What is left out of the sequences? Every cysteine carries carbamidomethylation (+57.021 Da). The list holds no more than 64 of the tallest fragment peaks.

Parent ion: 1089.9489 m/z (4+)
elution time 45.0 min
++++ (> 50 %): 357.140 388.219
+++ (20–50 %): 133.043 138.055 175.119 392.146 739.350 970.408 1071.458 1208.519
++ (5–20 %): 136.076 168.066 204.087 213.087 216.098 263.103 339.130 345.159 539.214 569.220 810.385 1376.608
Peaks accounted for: y1 at 175.119; y6 at 739.350; y7 at 810.385; y8 at 970.408; y9 at 1071.458; y10 at 1208.519; y12 at 1376.608; b2 at 263.103; b3 at 392.146; b4 at 539.214; internal-DP at 213.087; internal-SQ at 216.098; internal-LCA at 345.159; internal-PGSD at 357.140; internal-PGSDPD at 569.220; imm. C(cam) at 133.043
Top hit: FDEFFSQSCAPGSDPDSSLCALCSGGSNPAHTCAPNSHER
Probability: 0.90
Also possible: none
PTMs: only the fixed ones
Elemental formula: C178H262N54O67S4
Explained intensity: 69%
Species: Equus caballus
Measured neutral mass: 4355.766 Da
Residues whose order the peaks leave open: F1-D2, F5-N28, P29-A30, P35-E39

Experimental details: Sample from Equus caballus. Sample details: material: synovial fluid; health: osteoarthritis; extract: ProteoMiner low-abundance protein enrichment, on-bead tryptic digest. The peptides result from digestion with trypsin. The instrument was Q Exactive.